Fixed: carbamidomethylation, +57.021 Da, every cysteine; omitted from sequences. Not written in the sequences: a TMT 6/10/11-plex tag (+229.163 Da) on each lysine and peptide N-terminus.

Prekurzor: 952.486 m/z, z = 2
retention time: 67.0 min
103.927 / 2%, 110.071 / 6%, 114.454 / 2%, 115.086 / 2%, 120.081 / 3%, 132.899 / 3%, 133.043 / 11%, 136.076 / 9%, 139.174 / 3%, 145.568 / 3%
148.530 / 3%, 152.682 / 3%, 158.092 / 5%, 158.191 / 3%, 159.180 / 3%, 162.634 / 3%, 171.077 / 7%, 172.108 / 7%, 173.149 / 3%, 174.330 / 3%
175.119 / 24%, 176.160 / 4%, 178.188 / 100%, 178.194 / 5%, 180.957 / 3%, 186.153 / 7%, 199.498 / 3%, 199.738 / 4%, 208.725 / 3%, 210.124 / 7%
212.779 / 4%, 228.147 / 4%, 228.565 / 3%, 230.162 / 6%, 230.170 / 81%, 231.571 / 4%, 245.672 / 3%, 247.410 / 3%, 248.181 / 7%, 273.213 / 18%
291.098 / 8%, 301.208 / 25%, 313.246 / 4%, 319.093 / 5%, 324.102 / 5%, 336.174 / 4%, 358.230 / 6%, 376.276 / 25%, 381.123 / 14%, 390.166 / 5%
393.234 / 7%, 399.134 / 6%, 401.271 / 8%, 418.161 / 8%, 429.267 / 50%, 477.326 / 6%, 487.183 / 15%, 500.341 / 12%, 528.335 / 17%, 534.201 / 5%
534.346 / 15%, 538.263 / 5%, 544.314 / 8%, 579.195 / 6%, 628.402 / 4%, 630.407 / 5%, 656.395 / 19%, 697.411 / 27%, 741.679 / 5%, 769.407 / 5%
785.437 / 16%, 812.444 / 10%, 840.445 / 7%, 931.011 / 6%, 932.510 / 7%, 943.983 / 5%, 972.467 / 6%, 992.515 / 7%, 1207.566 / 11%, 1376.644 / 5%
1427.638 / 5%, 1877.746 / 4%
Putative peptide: AQVQEFCDYGTK
Chance of being right: 0.99
Could also be: none
Mods: only the fixed ones
Molecular formula: C78[13C]8H132N18[15N]2O26S
Theoretical neutral mass: 1902.9551 Da
Bond coverage: 11 of 11
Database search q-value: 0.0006
Organism: Homo sapiens
Precursor neutral mass: 1902.957 Da
Peaks accounted for: 120.08: F immonium, 133.04: C(cam) immonium, 136.08: Y immonium, 230.17: whole tag, 273.21: a1, 301.21: b1, 376.28: y1, 401.27: a2, 429.27: b2, 477.33: y2, 500.34: a3, 528.34: b3, 534.35: y3, 628.40: a4, 656.40: b4, 697.41: y4, 785.44: b5, 812.44: y5, 932.51: b6, 972.47: y6, 1207.57: b8, 1376.64: y9, 1427.64: b10

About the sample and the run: This sample is of Homo sapiens origin. The study examines how exposure to conventional glucose-based peritoneal dialysis fluid changes the proteome of peritoneal vascular endothelium. Omental arterioles were micro-dissected from biopsies of children on peritoneal dialysis and of age-matched controls with normal renal function, then compared by TMT multiplexed proteomics; a parallel in vitro endothelial cell model tested dialysis fluid with and without alanyl-glutamine. Digest: trypsin. The fragmentation method was HCD, and the measurements were made on Q Exactive.